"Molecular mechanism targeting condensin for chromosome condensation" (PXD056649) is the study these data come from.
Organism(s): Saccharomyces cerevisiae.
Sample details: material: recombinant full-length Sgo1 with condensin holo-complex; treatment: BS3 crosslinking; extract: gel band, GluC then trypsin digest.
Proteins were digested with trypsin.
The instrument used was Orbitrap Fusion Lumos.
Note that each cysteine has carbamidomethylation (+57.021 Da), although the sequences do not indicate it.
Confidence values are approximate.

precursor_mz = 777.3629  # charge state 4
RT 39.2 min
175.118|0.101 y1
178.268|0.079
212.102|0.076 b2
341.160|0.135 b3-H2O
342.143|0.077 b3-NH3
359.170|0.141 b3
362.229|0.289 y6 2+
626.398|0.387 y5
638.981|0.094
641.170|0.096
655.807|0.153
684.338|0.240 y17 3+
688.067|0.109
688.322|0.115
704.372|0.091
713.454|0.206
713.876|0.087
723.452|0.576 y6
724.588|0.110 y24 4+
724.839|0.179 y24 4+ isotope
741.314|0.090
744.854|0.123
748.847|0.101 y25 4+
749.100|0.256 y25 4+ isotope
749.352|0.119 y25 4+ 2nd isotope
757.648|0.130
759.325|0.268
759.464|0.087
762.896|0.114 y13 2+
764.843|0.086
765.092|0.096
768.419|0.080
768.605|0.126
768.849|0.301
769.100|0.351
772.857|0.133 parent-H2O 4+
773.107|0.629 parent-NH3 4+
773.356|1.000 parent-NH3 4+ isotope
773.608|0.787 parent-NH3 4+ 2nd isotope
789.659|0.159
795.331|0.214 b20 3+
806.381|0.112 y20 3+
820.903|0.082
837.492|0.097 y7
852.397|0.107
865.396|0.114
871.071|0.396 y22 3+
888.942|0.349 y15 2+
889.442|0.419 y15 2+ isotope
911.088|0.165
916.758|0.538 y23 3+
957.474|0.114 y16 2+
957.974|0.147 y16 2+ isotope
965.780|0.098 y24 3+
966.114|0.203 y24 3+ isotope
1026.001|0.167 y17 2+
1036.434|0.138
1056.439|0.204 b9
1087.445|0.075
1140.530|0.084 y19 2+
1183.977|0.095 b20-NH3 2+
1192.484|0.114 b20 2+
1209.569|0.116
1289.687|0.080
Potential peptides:
* NPFHGHHNDHHHDRENSSNNPPQLIR (confidence 99%)
Monoisotopic mass: 3105.4163 Da | Backbone bonds with an ion: 14 of 25 | Protein match: Serine/threonine-protein kinase HRK1 (HRK1, Q08732) | Position in protein: 8-33 | Taxon: Saccharomyces cerevisiae | Neutral mass: 3105.422 Da | Residues whose order the peaks leave open: G5-H6, N8-D9, H12-D13, R14-N19, P22-I25